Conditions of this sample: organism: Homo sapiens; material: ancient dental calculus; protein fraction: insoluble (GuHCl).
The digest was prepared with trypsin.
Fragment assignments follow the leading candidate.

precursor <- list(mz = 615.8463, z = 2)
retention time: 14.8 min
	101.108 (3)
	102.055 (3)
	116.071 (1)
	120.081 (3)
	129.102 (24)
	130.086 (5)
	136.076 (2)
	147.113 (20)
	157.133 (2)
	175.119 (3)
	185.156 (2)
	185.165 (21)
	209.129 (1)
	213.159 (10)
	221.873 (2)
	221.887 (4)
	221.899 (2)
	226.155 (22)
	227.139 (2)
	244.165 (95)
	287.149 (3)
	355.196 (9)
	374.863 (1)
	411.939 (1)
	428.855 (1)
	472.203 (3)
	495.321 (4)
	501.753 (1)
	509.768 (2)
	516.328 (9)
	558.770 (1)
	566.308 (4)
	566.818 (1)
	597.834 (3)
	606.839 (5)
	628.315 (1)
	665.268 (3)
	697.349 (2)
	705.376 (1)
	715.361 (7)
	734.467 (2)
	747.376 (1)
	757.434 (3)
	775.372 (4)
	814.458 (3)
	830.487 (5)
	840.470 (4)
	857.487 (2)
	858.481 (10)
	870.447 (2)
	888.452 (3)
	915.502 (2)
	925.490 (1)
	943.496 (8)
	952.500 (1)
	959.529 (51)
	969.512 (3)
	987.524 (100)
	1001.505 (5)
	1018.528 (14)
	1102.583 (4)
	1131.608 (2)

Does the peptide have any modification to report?
The answer is no.

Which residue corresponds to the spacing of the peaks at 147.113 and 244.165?
With a residue mass of 97.053, proline (P) matches the gap of 97.052.

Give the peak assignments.
Imm-K	101.108
Imm-E	102.055
Imm-F	120.081
y1-H2O	129.102
y1-NH3	130.086
y1	147.113
a2	185.165
b2	213.159
y2-H2O	226.155
y2-NH3	227.139
y2	244.165
y3-H2O	355.196
internal PSGTE	472.203
y9++	509.768
b4	516.328
y10++	566.308
precursor-H2O++	606.839
y7-H2O	697.349
y7	715.361
b7	757.434
a8	830.487
b8-H2O	840.470
b8	858.481
a9	959.529
b9-H2O	969.512
b9	987.524
y9-NH3	1001.505
y9	1018.528
y10	1131.608

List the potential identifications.
VIFRPSGTEPK, very strong, 99%

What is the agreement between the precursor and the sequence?
Calculation gives m/z 615.8457, hence an error of +1.0 ppm.

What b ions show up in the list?
b2, b4, b7, b8 and b9.

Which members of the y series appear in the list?
y1, y2, y7, y9 and y10.

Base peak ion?
The signal at m/z 987.524 corresponds to b9, namely the first 9 residues (VIFRPSGTE), charge 1+.